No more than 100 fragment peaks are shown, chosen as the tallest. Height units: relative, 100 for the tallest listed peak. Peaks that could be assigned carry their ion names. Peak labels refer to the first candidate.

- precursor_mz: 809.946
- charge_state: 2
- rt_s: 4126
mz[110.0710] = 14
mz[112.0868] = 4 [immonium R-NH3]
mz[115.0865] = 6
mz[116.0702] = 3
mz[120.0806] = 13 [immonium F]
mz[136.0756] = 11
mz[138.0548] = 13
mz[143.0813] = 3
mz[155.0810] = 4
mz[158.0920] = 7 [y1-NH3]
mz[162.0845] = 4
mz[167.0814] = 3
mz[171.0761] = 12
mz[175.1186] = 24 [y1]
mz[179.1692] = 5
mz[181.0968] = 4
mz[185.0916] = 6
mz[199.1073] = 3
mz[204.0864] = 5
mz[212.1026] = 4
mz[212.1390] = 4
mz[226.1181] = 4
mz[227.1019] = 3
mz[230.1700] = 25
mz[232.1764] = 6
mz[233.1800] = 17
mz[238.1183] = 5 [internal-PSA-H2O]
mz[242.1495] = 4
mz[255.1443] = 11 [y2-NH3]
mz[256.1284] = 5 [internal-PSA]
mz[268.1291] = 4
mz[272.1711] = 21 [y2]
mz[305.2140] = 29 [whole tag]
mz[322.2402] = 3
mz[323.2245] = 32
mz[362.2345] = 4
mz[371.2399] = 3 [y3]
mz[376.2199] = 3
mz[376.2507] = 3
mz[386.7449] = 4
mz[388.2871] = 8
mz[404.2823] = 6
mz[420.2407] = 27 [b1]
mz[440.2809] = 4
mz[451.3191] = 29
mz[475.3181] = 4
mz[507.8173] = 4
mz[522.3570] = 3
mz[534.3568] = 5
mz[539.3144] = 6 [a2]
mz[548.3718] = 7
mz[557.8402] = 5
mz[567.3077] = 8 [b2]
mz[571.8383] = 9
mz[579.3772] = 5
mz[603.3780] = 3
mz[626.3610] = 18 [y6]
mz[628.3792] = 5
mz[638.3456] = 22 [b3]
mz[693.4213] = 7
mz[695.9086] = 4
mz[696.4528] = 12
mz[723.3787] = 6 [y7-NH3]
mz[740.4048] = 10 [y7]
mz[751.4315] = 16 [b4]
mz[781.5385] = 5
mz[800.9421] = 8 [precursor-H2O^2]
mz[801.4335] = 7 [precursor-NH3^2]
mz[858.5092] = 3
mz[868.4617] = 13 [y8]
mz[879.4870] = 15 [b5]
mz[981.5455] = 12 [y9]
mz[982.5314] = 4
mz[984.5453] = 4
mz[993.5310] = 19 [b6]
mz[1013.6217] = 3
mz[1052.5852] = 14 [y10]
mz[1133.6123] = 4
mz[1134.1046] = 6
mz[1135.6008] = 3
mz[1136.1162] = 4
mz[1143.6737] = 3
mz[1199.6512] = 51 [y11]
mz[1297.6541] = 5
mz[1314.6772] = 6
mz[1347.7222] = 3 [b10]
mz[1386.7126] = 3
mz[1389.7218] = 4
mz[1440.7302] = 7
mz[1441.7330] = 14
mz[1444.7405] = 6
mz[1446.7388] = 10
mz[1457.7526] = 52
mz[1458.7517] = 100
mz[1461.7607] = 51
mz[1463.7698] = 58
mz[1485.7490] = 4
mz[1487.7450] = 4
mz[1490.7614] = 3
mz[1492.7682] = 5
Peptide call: (tmtpro)-DFALQNPSAVPR - 0.99
Modifications: a TMTpro tag on the N-terminus | Chemical formula: C66[13C]7H116N18[15N]2O21 | Intensity explained: 35% | Bond coverage: 9 of 11 | Species: Homo sapiens | Observed mass: 1617.877 Da | Residues the ladder does not order: P7-A9

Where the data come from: Source organism: Homo sapiens. Enzymatic digestion was performed using trypsin. Fragmentation by HCD; spectra measured on Orbitrap Exploris 480.